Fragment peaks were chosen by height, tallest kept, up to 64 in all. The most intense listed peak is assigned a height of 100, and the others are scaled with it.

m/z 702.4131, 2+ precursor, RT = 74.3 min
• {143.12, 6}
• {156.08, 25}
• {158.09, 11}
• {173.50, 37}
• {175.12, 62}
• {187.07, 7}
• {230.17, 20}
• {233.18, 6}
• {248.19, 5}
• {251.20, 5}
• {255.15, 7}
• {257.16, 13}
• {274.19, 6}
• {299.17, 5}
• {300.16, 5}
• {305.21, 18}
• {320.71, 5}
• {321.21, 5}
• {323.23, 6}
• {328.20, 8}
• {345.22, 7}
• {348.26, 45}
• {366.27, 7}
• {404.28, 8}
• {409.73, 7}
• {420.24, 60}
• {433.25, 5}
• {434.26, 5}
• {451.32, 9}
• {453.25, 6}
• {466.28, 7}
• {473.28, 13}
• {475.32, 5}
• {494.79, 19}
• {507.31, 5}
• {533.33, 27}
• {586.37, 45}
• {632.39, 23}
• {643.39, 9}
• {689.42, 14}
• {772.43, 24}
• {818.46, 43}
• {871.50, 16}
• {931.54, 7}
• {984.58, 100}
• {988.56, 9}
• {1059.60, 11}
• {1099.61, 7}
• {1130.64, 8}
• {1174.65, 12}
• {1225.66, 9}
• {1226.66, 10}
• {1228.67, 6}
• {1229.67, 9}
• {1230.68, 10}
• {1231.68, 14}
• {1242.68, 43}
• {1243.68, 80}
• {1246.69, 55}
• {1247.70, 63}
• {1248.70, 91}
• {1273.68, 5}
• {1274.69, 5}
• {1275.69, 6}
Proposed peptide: (+304.21)-DLVGELGAAVR
Match confidence: high
Runners-up: none in contention
PTMs: a TMTpro tag on the N-terminus | Elemental formula: C55[13C]7H107N15[15N]2O19 | Bonds covered: 10 of 10 | From protein: Tissue alpha-L-fucosidase (Fuca1, P17164) | Residues: 159-169 | Organism: Rattus norvegicus | Precursor neutral mass: 1402.812 Da
Annotation:
• {143.12, 6} (n/a)
• {156.08, 25} (n/a)
• {158.09, 11} (y1-NH3)
• {173.50, 37} (n/a)
• {175.12, 62} (y1)
• {187.07, 7} (int GE)
• {230.17, 20} (n/a)
• {233.18, 6} (n/a)
• {248.19, 5} (n/a)
• {251.20, 5} (n/a)
• {255.15, 7} (n/a)
• {257.16, 13} (y2-NH3)
• {274.19, 6} (y2)
• {299.17, 5} (int GAAV)
• {300.16, 5} (int GEL)
• {305.21, 18} (whole tag)
• {320.71, 5} (n/a)
• {321.21, 5} (n/a)
• {323.23, 6} (n/a)
• {328.20, 8} (y3-NH3)
• {345.22, 7} (y3)
• {348.26, 45} (n/a)
• {366.27, 7} (n/a)
• {404.28, 8} (n/a)
• {409.73, 7} (n/a)
• {420.24, 60} (b1)
• {433.25, 5} (n/a)
• {434.26, 5} (n/a)
• {451.32, 9} (n/a)
• {453.25, 6} (n/a)
• {466.28, 7} (n/a)
• {473.28, 13} (y5)
• {475.32, 5} (n/a)
• {494.79, 19} (n/a)
• {507.31, 5} (n/a)
• {533.33, 27} (b2)
• {586.37, 45} (y6)
• {632.39, 23} (b3)
• {643.39, 9} (n/a)
• {689.42, 14} (b4)
• {772.43, 24} (y8)
• {818.46, 43} (b5)
• {871.50, 16} (y9)
• {931.54, 7} (b6)
• {984.58, 100} (y10)
• {988.56, 9} (b7)
• {1059.60, 11} (b8)
• {1099.61, 7} (n/a)
• {1130.64, 8} (b9)
• {1174.65, 12} (n/a)
• {1225.66, 9} (n/a)
• {1226.66, 10} (n/a)
• {1228.67, 6} (n/a)
• {1229.67, 9} (n/a)
• {1230.68, 10} (n/a)
• {1231.68, 14} (n/a)
• {1242.68, 43} (n/a)
• {1243.68, 80} (n/a)
• {1246.69, 55} (n/a)
• {1247.70, 63} (n/a)
• {1248.70, 91} (n/a)
• {1273.68, 5} (n/a)
• {1274.69, 5} (n/a)
• {1275.69, 6} (n/a)

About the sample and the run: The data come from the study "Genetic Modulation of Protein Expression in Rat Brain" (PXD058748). The sample under study is from Rattus norvegicus. Recorded for this sample: material: whole brain. Proteins were proteolysed with trypsin. Instrument and fragmentation method: Orbitrap Fusion, HCD.